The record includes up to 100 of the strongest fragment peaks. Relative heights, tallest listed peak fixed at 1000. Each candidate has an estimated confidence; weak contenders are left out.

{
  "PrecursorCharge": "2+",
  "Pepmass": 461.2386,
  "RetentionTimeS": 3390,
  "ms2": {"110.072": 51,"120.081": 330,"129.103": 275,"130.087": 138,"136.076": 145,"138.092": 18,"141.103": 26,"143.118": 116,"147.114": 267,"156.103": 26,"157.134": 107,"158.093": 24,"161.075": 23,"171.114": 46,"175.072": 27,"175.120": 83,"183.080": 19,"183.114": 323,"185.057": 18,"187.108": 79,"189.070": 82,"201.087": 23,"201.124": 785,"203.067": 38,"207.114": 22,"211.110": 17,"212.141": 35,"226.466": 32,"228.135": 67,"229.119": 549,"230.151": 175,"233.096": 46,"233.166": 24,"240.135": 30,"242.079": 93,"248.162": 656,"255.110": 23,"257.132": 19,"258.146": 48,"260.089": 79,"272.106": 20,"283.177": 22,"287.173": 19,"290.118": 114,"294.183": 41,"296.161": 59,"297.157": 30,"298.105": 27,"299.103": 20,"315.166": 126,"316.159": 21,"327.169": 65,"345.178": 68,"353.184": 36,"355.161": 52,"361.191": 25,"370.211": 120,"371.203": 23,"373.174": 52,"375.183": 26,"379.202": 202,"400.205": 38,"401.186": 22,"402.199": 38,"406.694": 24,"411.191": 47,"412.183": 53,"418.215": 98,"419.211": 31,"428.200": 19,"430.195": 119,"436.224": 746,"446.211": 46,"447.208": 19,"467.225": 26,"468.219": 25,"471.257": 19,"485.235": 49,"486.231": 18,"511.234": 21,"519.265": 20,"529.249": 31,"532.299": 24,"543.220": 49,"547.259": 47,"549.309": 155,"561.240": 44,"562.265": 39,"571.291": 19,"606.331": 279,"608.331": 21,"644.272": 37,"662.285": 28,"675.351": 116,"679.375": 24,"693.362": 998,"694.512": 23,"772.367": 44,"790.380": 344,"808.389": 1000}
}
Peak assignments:
129.10  y1-H2O
130.09  y1-NH3
143.12  internal GI-CO
147.11  y1
161.08  internal GM-CO
171.11  internal GI
175.07  internal DS-CO
185.06  internal DS-H2O
189.07  internal GM
201.12  a2
203.07  internal DS
211.11  b2-H2O
228.14  internal GIG
229.12  b2
230.15  y2-H2O
233.10  internal MT
240.14  internal SGI-H2O
242.08  internal DSG-H2O
248.16  y2
258.15  internal SGI
260.09  internal DSG
272.11  internal GMT-H2O
290.12  internal GMT
315.17  internal SGIG
345.18  a4
355.16  b4-H2O
361.19  y3-H2O
373.17  b4
379.20  y3
418.22  y4-H2O
436.22  y4
549.31  y5
606.33  y6
675.35  y7-H2O
693.36  y7
790.38  y8-H2O
808.39  y8
Suggested sequence: IDSGIGMTK
Posterior probability: 99%
Elemental formula: C38H68N10O14S
Monoisotopic mass: 920.4637 Da
Error: -1.2 ppm
Explained intensity: 73%
Cleavages seen: 8 of 8
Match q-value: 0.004
Residues whose order the peaks leave open: none

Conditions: Peptides were generated by digestion with trypsin. The spectra were recorded with HCD fragmentation.